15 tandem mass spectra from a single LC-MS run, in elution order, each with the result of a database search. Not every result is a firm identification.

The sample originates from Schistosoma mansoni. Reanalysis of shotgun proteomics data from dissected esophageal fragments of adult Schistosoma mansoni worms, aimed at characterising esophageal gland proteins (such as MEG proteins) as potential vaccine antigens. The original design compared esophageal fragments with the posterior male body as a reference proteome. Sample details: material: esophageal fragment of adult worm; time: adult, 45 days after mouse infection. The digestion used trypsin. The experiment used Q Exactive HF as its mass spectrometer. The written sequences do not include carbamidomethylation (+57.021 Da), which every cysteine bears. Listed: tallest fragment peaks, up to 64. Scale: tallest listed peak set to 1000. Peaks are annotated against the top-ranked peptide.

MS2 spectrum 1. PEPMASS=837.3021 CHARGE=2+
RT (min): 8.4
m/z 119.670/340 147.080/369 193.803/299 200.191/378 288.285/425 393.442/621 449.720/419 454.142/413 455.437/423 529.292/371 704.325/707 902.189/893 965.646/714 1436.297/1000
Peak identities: none made
Assignment: no peptide assigned

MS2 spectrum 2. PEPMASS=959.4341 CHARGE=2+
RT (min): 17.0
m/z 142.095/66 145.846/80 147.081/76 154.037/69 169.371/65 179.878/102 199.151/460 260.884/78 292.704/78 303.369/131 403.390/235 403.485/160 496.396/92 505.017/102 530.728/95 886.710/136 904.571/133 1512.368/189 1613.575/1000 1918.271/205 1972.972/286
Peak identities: none made
Assignment: unidentified

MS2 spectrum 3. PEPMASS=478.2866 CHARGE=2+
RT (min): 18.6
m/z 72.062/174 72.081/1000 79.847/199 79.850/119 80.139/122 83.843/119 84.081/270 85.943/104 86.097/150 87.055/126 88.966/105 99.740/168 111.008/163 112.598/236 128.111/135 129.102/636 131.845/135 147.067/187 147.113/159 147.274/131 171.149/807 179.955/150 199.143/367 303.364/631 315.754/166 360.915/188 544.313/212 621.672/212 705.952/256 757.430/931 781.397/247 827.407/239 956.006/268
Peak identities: 147.113 (y1 +K) | 544.313 (y5) | 757.430 (y7 +NV) | 199.143 (b2 +VV) | 129.102 (y1-H2O) | 171.149 (a2) | 72.081 (imm(V)) | 84.081 (imm(K-NH3)) | 87.055 (imm(N))
Assignment: VVNVGRPSK (confidence 45%)

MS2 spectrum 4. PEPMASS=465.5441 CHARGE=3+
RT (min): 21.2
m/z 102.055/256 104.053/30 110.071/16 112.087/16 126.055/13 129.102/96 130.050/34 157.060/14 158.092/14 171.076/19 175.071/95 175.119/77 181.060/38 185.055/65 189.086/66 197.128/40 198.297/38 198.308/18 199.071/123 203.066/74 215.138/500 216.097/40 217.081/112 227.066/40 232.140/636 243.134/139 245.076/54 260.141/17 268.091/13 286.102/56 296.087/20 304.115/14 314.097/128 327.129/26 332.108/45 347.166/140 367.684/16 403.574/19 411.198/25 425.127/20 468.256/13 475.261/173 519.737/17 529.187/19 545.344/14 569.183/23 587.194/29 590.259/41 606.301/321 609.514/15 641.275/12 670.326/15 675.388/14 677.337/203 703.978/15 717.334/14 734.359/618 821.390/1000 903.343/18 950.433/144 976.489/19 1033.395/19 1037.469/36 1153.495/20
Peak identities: none made
Assignment: none found

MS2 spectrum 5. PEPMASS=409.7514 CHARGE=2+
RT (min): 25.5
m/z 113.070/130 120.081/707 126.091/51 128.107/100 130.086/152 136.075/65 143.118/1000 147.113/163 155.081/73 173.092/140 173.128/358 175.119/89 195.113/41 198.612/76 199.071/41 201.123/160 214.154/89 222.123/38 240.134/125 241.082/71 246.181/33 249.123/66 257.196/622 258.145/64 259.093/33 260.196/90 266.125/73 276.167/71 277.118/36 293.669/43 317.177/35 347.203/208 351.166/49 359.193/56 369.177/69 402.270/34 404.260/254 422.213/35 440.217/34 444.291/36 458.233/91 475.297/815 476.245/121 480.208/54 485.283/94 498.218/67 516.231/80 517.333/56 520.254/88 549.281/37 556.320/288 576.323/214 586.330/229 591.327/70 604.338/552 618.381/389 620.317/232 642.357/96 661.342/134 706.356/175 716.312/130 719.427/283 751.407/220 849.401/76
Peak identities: 147.113 (y1 +K) | 260.196 (y2 +I) | 517.333 (y5 +SAV) | 618.381 (y6 +T) | 719.427 (y7 +T) | 201.123 (b2 +VT) | 130.086 (y1-NH3) | 173.128 (a2)
Assignment: VTTSAVIK (confidence 85%)
Bonds covered: 5 of 7

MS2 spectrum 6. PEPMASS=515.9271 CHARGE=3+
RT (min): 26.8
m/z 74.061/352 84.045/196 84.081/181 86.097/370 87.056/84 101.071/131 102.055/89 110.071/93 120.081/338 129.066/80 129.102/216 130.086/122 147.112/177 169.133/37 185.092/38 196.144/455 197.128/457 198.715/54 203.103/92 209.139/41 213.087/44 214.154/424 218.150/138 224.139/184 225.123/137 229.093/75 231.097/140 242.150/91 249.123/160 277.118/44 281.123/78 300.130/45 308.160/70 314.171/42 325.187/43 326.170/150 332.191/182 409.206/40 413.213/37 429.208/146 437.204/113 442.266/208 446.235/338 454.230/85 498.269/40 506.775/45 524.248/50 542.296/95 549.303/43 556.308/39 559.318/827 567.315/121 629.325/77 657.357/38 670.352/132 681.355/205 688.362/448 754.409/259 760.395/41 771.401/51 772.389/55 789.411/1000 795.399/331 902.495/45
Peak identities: none made
Assignment: no peptide assigned
Some peaks fit a peptide that may have been co-isolated: QLTELNNAK [z=2] - 147.112 (y1) | 218.150 (y2) | 242.150 (b2) | 332.191 (y3) | 446.235 (y4) | 559.318 (y5) | 688.362 (y6) | 789.411 (y7) | 902.495 (y8)

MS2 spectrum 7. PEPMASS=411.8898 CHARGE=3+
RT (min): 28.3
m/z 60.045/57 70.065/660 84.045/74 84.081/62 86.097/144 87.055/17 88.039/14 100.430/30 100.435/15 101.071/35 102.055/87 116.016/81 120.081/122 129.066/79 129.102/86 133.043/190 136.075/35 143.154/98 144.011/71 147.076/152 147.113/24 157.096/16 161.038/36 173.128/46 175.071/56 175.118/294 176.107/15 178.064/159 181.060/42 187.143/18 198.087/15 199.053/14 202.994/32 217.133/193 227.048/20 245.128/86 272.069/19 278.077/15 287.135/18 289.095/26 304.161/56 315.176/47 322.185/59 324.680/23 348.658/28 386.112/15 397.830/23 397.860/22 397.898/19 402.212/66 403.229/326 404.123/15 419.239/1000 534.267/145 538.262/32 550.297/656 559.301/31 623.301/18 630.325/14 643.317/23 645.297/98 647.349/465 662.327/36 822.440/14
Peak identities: none made
Assignment: no reliable match

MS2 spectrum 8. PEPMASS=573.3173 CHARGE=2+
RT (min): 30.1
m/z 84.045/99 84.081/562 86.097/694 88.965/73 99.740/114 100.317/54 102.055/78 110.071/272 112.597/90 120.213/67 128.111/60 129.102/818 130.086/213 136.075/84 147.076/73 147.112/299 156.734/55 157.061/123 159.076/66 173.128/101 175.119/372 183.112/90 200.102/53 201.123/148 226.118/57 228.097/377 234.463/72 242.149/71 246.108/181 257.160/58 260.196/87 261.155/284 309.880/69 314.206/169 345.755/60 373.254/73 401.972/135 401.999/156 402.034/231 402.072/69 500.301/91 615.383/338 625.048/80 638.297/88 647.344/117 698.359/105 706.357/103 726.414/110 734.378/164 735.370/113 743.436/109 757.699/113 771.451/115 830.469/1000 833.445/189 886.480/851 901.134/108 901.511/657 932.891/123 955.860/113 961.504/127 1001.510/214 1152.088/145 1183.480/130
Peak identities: 175.119 (y1 +R) | 647.344 (y6) | 734.378 (y7 +S) | 833.445 (y8 +V) | 961.504 (y10 +GA) | 242.149 (b3 +LAG) | 886.480 (y9-H2O) | 200.102 (internal AGA) | 228.097 (internal SAS-H2O) | 246.108 (internal SAS) | 86.097 (imm(L/I))
Assignment: LAGAVSNSASIR (confidence 85%)
Bonds covered: 6 of 11

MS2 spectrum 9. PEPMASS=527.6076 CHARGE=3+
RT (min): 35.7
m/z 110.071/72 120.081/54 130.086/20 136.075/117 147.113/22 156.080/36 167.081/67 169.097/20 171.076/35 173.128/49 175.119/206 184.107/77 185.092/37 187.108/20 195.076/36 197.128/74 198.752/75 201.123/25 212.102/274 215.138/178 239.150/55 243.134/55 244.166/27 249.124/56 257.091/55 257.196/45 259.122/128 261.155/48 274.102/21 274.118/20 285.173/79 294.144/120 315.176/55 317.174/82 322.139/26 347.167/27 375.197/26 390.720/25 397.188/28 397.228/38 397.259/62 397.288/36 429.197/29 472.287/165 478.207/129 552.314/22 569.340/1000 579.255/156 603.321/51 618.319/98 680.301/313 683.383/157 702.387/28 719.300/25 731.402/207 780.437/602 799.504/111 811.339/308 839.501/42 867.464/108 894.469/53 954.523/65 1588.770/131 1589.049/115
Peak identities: 175.119 (y1 +R) | 603.321 (y6) | 702.387 (y7 +V) | 618.319 (y12-NH3++) | 552.314 (b5-H2O) | 110.071 (imm(H))
Assignment: NTLQIGDHVQVSGGR (confidence 45%)
Probably co-isolated: ELMTTMGDR [z=2] - 243.134 (b2) | 347.167 (y3) | 478.207 (y4) | 579.255 (y5) | 680.301 (y6) | 811.339 (y7)

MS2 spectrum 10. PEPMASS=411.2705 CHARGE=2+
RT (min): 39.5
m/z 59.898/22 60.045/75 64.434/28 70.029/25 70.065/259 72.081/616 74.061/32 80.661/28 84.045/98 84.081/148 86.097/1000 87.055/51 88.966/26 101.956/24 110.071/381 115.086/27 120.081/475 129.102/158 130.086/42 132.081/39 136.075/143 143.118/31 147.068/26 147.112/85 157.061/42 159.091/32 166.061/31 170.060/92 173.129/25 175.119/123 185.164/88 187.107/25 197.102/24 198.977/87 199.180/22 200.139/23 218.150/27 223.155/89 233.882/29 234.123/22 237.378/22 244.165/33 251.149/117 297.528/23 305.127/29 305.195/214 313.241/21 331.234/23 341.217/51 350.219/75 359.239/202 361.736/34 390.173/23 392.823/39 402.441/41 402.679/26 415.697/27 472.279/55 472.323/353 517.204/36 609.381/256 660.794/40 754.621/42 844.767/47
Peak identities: none made
Assignment: unknown

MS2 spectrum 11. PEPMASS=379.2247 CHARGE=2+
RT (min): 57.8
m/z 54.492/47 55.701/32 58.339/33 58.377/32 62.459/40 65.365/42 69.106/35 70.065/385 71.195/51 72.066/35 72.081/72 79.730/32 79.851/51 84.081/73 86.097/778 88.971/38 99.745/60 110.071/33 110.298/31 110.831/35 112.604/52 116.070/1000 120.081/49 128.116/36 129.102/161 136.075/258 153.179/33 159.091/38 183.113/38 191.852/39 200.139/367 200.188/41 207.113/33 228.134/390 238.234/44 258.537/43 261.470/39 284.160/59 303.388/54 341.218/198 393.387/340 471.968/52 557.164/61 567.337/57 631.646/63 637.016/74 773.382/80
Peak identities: none made
Assignment: not identified

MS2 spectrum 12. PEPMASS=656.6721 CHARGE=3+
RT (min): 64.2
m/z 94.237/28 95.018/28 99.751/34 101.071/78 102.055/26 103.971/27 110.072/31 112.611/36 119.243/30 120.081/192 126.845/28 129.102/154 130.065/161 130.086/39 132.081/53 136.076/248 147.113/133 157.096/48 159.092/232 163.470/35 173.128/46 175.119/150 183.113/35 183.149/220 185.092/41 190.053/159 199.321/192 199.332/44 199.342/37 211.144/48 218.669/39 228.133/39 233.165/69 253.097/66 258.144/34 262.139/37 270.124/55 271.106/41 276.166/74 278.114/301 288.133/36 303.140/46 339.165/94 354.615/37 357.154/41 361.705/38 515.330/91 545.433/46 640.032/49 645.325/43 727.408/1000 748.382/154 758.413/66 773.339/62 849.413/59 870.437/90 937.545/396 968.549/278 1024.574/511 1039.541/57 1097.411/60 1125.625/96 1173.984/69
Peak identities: 175.119 (y1 +R) | 645.325 (y5) | 758.413 (y6 +L) | 968.549 (y8 +PI) | 228.133 (b2 +NL) | 339.165 (b3-H2O) | 101.071 (imm(Q)) | 102.055 (imm(E))
Assignment: NLEEEASQVPILQDNLR (confidence 85%)
Bonds covered: 5 of 16
Probably co-isolated: WTSPIPDNLLR [z=2] - 288.133 (b2) | 515.330 (y4) | 727.408 (y6) | 937.545 (y8) | 1024.574 (y9) | 1125.625 (y10)

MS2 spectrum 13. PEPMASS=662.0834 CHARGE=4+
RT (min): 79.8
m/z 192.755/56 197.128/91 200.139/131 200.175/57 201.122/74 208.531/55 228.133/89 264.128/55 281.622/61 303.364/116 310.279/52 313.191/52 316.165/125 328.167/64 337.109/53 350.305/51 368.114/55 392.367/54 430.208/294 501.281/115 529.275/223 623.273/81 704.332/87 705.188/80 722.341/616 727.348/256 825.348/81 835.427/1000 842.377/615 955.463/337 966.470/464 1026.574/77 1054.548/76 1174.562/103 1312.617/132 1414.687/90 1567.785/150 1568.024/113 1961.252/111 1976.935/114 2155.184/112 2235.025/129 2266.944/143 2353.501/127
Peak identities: none made
Assignment: unassigned

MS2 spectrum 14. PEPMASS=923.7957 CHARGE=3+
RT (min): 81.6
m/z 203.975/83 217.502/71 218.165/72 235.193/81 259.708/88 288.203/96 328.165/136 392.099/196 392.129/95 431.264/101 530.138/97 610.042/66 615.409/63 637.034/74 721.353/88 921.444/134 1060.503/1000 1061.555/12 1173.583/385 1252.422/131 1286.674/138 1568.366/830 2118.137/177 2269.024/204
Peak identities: 288.203 (y2 +LR) | 1060.503 (y9) | 1173.583 (y10 +I) | 1286.674 (y11 +I) | 721.353 (b6)
Assignment: FDPTFIPGYSTGLSIINSEQNAELR (confidence 60%)

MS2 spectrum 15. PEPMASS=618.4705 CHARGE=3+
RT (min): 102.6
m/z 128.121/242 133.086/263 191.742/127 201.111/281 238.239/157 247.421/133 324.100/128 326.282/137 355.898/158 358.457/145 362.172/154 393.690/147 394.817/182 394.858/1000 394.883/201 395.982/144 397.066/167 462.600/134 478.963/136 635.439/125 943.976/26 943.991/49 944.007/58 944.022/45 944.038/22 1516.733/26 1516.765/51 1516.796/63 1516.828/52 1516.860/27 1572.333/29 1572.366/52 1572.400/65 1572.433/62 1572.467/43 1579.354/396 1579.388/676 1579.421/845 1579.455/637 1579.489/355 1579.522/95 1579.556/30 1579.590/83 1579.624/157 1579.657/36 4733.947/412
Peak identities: none made
Assignment: none found